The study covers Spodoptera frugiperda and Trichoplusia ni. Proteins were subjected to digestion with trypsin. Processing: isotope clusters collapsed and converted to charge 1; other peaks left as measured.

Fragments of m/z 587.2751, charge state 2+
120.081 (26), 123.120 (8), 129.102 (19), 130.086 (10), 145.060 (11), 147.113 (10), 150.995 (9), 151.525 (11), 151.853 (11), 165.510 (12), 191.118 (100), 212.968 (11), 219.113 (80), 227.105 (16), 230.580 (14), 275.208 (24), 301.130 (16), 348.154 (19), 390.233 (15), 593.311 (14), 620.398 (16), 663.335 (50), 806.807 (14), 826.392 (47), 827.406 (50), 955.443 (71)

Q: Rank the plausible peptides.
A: {"AFEYASDDKK": "confident, 99%"}

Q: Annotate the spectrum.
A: 120.081 (F immonium), 129.102 (y1-H2O), 130.086 (y1-NH3), 147.113 (y1), 191.118 (a2), 219.113 (b2), 275.208 (y2), 348.154 (b3), 390.233 (y3), 663.335 (y6), 826.392 (y7), 955.443 (y8)

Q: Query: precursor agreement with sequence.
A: The calculated m/z equals 587.2748; accordingly, the error equals +0.6 ppm.